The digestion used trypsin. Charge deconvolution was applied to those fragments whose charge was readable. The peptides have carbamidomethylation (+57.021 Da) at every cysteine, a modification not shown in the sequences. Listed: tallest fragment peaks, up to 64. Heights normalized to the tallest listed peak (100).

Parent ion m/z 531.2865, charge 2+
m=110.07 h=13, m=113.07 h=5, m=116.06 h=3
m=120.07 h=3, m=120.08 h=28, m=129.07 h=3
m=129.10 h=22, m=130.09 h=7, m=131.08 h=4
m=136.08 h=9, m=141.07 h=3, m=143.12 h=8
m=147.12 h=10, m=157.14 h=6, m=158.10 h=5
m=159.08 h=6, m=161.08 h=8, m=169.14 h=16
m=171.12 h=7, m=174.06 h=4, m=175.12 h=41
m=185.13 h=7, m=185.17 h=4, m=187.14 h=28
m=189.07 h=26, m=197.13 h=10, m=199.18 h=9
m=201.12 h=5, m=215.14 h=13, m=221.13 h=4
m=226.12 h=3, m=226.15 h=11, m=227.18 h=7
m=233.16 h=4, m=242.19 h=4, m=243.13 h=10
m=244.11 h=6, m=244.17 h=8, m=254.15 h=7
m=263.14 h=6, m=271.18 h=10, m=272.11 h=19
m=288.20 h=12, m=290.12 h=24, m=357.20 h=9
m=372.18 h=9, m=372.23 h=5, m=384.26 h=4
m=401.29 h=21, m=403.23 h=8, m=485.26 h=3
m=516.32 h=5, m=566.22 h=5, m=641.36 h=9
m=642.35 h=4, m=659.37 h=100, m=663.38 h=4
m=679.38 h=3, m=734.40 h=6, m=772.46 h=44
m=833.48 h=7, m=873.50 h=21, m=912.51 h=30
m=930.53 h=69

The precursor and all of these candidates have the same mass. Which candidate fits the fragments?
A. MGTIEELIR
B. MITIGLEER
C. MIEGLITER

MGTIEELIR, candidate A.

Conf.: almost certain
Ions assigned:
mz,ion
158.10,y1-NH3
161.08,a2
175.12,y1
187.14,internal TI-CO
189.07,b2
197.13,internal TI-H2O
199.18,internal LI-CO
215.14,internal TI
227.18,internal LI
243.13,internal IE
271.18,y2-NH3
272.11,b3-H2O
288.20,y2
290.12,b3
372.18,internal IEE
384.26,y3-NH3
401.29,y3
485.26,internal IEEL
641.36,y5-H2O
642.35,y5-NH3
659.37,y5
772.46,y6
873.50,y7
912.51,y8-H2O
930.53,y8